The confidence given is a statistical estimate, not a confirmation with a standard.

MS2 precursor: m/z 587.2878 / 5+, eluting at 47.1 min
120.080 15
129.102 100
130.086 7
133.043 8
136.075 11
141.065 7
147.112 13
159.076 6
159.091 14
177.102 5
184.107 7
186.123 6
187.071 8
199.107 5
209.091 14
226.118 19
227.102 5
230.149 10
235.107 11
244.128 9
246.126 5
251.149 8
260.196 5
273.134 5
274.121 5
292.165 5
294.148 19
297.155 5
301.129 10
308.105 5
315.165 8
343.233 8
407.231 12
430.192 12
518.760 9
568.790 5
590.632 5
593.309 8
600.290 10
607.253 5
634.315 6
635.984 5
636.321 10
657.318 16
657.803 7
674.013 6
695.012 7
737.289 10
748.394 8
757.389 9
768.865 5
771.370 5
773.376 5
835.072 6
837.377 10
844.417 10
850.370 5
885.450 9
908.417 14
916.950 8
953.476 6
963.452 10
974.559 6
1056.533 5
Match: DKADFC(+57.02)IIHYAGKVDYKADEWLM(+15.99)K
Confidence: 99%
Close rivals: none in contention
Modifications: carbamidomethylation on C6 and oxidation on M23; Chemical formula: C133H198N32O39S2; Monoisotopic mass: 2931.3935 Da; Precursor error: +3.1 ppm; Backbone bonds with an ion: 16 of 23; Neutral mass: 2931.403 Da
What each peak is: 120.080 (F immonium); 129.102 (y(1)-H2O+); 130.086 (y(1)-NH3+); 133.043 (C(cam) immonium); 136.075 (Y immonium); 147.112 (y(1)+); 159.076 (internal AD-CO); 159.091 (W immonium); 186.123 (internal GK); 187.071 (internal AD); 226.118 (b(2)-H2O+); 227.102 (b(2)-NH3+); 230.149 (y(2)-CH4SO+); 235.107 (internal YA); 244.128 (b(2)+); 246.126 (internal C(+57.02)I-CO); 251.149 (internal IH); 273.134 (internal HY-CO); 274.121 (internal C(+57.02)I); 292.165 (internal YK); 294.148 (y(2)+); 297.155 (y(4)++); 301.129 (internal HY); 308.105 (internal FC(+57.02)); 315.165 (b(3)+); 343.233 (y(3)-CH4SO+); 407.231 (y(3)+); 430.192 (b(4)+); 518.760 (y(8)++); 593.309 (y(4)+); 600.290 (y(9)++); 657.318 (y(16)+++); 657.803 (y(10)++); 695.012 (y(17)+++); 737.289 (b(6)+); 773.376 (y(6)-CH4SO+); 835.072 (y(20)+++); 837.377 (y(6)+); 844.417 (y(7)-CH4SO+); 850.370 (b(7)+); 908.417 (y(7)+); 916.950 (y(15)++); 963.452 (b(8)+)

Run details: The sample comes from Homo sapiens. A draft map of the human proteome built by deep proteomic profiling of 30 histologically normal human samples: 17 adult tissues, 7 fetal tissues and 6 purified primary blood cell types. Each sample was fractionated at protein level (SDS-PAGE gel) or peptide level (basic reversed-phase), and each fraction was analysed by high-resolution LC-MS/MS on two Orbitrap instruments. Recorded for this sample: clinical group: histologically normal; time: fetal; material: testis; extract: basic reversed-phase peptide fractionation; method: basic reversed-phase fractionation, LTQ Orbitrap Elite; fraction: 26. Digestion was done with trypsin. Note that fragmentation was by HCD.